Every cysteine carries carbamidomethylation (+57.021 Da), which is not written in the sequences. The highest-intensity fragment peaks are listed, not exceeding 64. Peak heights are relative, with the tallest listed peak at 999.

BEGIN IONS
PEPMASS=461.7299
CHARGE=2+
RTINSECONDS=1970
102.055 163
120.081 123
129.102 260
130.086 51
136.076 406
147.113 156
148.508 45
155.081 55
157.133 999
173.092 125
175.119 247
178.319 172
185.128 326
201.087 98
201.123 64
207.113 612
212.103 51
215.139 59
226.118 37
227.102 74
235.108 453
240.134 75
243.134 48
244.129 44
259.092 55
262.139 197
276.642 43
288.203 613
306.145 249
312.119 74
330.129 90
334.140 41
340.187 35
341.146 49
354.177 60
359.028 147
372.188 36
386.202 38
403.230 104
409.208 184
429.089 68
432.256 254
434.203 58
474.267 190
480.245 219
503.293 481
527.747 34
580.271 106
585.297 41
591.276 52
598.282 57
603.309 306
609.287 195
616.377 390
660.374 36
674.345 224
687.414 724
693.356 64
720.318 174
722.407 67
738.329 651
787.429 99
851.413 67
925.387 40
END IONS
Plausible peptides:
  ALEEAFDK: confident, 99%
Calculated mass: 921.4444 Da; Share of listed intensity explained: 36%; Bond coverage: 7 of 7; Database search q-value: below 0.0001; Precursor neutral mass: 921.445 Da
Assignments: 147.113: y1; 262.139: y2; 409.208: y3; 480.245: y4; 609.287: y5; 738.329: y6; 851.413: y7; 185.128: b2; 129.102: y1-H2O; 130.086: y1-NH3; 244.129: y2-H2O; 591.276: y5-H2O; 720.318: y6-H2O; 157.133: a2; 312.119: internal-EEA-H2O; 330.129: internal-EEA; 334.140: internal-AFD; 102.055: E immonium; 120.081: F immonium
Looks chimeric with: EKNPELAEADLR, 3+, precursor 462.24. Ions: 175.119: y1; 288.203: y2; 372.188: b3; 403.230: y3; 474.267: y4; 598.282: b5; 603.309: y5; 674.345: y6; 787.429: y7

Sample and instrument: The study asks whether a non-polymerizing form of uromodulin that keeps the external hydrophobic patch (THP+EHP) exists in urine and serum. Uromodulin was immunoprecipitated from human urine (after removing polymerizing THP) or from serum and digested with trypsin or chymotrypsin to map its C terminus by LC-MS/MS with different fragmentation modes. Recorded for this sample: organism: Homo sapiens; method: Orbitrap Fusion Lumos, trypsin digest, EThcD. For digestion, trypsin was used. Fragmentation mode: HCD.